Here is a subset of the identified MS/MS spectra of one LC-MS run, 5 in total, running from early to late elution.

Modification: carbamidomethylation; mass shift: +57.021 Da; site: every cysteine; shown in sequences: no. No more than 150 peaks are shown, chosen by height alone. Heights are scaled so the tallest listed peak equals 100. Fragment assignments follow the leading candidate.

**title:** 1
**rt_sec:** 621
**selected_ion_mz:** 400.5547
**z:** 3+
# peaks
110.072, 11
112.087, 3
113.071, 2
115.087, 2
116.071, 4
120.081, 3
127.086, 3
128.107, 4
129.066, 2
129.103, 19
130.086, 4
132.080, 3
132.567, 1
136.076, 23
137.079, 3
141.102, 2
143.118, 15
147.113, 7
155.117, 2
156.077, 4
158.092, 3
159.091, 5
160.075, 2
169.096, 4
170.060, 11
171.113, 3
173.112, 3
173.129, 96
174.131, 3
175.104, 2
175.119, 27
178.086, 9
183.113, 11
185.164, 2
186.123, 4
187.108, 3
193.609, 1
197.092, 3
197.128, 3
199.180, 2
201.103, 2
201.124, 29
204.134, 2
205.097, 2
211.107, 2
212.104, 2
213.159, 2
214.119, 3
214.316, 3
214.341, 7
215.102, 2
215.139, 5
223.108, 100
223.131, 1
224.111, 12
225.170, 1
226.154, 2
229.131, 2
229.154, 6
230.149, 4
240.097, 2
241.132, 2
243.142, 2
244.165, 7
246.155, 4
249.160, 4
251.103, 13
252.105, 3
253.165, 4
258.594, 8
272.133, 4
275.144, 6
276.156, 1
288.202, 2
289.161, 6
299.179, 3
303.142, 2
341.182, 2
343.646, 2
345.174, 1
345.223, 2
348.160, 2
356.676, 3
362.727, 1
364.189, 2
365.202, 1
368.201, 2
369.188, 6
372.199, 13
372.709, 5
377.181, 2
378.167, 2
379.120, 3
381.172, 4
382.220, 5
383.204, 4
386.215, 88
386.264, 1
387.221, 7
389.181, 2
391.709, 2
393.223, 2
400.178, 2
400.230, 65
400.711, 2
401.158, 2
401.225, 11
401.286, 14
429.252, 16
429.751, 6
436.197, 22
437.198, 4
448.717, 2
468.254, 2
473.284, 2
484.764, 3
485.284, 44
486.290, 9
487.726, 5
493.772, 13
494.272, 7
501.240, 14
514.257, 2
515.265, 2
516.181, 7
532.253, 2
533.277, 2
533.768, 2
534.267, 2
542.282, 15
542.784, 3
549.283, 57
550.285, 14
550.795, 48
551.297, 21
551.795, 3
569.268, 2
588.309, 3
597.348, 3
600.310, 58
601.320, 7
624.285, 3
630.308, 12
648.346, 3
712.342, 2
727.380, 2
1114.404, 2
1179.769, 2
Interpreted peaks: 175.12 -> y1+, 246.16 -> y2+, 345.22 -> y3+, 473.28 -> y4+, 588.31 -> y5+, 372.71 -> y6++, 429.25 -> y7++, 493.77 -> y8++, 550.80 -> y9++, 214.12 -> b2+, 727.38 -> b6+, 364.19 -> b6++, 158.09 -> y1-NH3+, 229.13 -> y2-NH3+, 484.76 -> y8-H2O++, 542.28 -> y9-NH3++, 197.09 -> b2-NH3+, 186.12 -> a2+, 112.09 -> imm. R-NH3, 429.75 -> y7++ iso1, 494.27 -> y8++ iso1, 542.78 -> y9-NH3++ iso1, 551.30 -> y9++ iso1, 551.80 -> y9++ iso2
Putative IDs: {"VNEIRDQVAR": "firm"}
Protein's organism: Danio rerio; Precursor neutral mass: 1198.642 Da

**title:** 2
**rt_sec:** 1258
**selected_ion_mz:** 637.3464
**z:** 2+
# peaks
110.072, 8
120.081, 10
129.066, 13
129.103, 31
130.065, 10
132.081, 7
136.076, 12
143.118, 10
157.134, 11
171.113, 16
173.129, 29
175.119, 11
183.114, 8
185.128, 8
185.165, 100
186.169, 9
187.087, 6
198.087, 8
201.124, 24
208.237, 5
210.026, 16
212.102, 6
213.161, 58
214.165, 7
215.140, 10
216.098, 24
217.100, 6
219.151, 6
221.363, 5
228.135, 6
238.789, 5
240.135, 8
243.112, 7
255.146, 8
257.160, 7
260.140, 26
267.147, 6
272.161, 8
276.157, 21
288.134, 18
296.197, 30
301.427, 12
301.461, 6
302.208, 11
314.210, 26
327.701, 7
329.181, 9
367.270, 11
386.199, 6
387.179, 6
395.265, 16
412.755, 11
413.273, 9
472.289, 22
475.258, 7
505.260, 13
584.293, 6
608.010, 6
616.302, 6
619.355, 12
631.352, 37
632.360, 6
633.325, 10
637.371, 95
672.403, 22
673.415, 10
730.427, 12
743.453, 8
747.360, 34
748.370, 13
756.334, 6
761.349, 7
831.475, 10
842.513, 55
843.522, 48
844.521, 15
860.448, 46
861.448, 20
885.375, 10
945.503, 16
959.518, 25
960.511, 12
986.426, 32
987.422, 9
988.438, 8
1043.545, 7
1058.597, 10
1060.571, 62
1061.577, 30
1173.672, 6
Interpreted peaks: 175.12 -> y1+, 475.26 -> y5+, 631.35 -> y7+, 730.43 -> y8+, 831.48 -> y9+, 945.50 -> y10+, 1058.60 -> y11+, 216.10 -> b2+, 329.18 -> b3+, 198.09 -> b2-H2O+, 217.10 -> b2+ iso1, 632.36 -> y7+ iso1
Putative IDs: {"TNLNTVGVSAAAR": "good"}
Protein's organism: Danio rerio; Precursor neutral mass: 1272.678 Da

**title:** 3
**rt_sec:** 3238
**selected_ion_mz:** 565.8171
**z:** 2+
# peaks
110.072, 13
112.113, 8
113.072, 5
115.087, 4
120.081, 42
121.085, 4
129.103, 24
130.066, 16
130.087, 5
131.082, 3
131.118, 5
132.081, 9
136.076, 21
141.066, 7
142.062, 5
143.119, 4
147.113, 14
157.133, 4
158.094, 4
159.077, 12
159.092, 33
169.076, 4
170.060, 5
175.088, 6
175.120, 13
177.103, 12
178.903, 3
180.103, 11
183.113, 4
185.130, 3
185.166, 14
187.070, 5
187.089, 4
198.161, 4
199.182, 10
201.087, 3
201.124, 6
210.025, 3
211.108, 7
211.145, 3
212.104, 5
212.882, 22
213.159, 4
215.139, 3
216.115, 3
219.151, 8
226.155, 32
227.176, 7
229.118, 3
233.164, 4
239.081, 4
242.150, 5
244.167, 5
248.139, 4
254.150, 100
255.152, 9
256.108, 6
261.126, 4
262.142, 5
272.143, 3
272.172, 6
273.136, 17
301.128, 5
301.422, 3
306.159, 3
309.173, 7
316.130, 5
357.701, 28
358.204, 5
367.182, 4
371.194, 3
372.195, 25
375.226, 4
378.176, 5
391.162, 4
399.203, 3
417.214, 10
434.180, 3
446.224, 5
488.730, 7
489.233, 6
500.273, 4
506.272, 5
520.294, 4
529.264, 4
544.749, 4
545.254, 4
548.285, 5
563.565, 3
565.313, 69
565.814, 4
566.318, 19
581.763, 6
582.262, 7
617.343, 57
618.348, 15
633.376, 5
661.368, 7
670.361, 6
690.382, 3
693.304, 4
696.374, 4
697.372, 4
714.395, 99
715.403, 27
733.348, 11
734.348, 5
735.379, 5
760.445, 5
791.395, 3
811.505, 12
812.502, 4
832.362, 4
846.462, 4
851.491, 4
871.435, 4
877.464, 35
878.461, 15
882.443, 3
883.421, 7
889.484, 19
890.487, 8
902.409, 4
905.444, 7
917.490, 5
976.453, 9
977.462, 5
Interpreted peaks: 175.12 -> y1+, 306.16 -> y2+, 548.29 -> y4+, 661.37 -> y5+, 760.45 -> y6+, 889.48 -> y7+, 242.15 -> b2+, 371.19 -> b3+, 158.09 -> y1-NH3+, 500.27 -> y8-H2O++, 565.81 -> p++, 890.49 -> y7+ iso1
Putative IDs: {"IQEVLLEMR": "good"}
Protein's organism: Danio rerio; Precursor neutral mass: 1129.620 Da

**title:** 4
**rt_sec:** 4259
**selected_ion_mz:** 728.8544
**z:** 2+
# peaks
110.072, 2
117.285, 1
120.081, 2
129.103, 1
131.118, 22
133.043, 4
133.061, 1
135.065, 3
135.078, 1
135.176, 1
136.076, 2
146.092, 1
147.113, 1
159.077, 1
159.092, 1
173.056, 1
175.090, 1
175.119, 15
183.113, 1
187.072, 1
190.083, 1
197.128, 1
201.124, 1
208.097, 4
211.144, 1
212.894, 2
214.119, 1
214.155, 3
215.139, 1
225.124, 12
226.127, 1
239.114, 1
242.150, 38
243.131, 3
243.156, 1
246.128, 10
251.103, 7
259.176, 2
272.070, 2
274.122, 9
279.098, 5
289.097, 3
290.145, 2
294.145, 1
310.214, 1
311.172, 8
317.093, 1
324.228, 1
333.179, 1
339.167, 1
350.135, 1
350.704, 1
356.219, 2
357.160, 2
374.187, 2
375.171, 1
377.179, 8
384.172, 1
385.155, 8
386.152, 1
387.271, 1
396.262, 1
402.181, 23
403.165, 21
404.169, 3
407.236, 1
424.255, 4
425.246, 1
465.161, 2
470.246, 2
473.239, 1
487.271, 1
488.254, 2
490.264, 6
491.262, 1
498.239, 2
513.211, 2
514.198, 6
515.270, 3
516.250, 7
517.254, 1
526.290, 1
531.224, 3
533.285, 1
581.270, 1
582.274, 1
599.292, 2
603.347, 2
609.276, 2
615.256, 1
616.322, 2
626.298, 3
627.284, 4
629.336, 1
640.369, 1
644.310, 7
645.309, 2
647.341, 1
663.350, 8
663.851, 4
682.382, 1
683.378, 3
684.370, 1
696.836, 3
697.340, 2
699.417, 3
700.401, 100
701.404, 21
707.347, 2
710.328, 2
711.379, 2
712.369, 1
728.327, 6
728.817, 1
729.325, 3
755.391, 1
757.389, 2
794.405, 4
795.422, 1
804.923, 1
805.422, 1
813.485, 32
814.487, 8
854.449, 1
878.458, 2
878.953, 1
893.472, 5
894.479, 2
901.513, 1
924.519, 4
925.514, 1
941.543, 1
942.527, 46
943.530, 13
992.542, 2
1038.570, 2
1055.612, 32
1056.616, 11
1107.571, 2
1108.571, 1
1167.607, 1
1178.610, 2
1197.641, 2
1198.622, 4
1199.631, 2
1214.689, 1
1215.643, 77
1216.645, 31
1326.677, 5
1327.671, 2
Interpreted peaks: 147.11 -> y1+, 333.18 -> y3+, 647.34 -> y6+, 794.41 -> y7+, 893.47 -> y8+, 992.54 -> y9+, 1107.57 -> y10+, 1178.61 -> y11+, 279.10 -> b2+, 350.14 -> b3+, 465.16 -> b4+, 129.10 -> y1-H2O+, 251.10 -> a2+, 120.08 -> imm. F, 136.08 -> imm. Y, 894.48 -> y8+ iso1, 1108.57 -> y10+ iso1
Putative IDs: {"DYADVVFNSLGEK": "good"}
Protein's organism: Danio rerio; Precursor neutral mass: 1455.694 Da
Another precursor seems to contribute: LQCLEIPILSDR, charge 2, m/z 728.89; its peaks: 175.12 -> y1+, 242.15 -> b2+, 290.15 -> y2+, 377.18 -> y3+, 402.18 -> b3+, 490.26 -> y4+, 603.35 -> y5+, 644.31 -> b5+, 700.40 -> y6+, 757.39 -> b6+, 813.49 -> y7+, 854.45 -> b7+, 942.53 -> y8+, 1055.61 -> y9+, 1215.64 -> y10+

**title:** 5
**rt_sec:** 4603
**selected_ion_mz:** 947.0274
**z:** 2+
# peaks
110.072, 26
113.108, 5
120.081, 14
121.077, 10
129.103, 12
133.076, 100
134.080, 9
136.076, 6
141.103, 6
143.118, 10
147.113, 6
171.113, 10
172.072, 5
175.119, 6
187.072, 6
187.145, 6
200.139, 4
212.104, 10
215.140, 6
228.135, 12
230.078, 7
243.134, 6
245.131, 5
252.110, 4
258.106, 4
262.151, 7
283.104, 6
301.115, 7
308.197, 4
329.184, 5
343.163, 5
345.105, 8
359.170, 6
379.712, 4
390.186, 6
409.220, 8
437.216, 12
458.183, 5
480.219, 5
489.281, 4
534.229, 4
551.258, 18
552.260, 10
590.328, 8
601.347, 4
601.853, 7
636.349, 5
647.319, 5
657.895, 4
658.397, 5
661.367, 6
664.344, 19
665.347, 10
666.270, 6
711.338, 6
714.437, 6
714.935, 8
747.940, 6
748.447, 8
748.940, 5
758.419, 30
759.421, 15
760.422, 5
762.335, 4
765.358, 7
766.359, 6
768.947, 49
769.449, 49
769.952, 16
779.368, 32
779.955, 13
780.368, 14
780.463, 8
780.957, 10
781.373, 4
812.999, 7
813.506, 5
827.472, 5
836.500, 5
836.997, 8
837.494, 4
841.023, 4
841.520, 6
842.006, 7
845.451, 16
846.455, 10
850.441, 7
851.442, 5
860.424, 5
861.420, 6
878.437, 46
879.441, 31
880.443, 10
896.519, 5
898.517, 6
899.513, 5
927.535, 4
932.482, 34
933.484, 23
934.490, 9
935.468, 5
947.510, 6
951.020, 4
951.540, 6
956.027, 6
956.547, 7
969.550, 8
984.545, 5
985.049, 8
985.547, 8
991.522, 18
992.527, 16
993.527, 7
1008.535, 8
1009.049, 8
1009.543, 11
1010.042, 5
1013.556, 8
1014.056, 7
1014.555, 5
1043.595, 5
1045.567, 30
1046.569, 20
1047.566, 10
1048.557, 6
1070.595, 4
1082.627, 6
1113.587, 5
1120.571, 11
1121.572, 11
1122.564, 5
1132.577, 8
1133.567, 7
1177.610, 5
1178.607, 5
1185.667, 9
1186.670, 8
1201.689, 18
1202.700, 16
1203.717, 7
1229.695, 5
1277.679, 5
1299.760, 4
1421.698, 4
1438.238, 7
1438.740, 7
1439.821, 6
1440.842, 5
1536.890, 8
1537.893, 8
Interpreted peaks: 147.11 -> y1+, 827.47 -> y7+, 969.55 -> y9+, 1082.63 -> y10+, 1229.70 -> y11+, 1439.82 -> y13+, 1536.89 -> y14+, 768.95 -> y14++, 171.11 -> b2+, 228.14 -> b3+, 129.10 -> y1-H2O+, 951.54 -> y9-H2O+, 143.12 -> a2+, 200.14 -> a3+, 120.08 -> imm. F, 136.08 -> imm. Y, 769.45 -> y14++ iso1, 769.95 -> y14++ iso2, 1537.89 -> y14+ iso1
Putative IDs: {"AVGEPPLFLAASVFYAIK": "firm"}
Protein's organism: Danio rerio; Precursor neutral mass: 1892.040 Da

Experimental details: Sample organism: Danio rerio. Recorded for this sample: material: gastrointestinal tract. Digestion was done with trypsin. The spectra come from Q Exactive HF, and fragmentation was by HCD.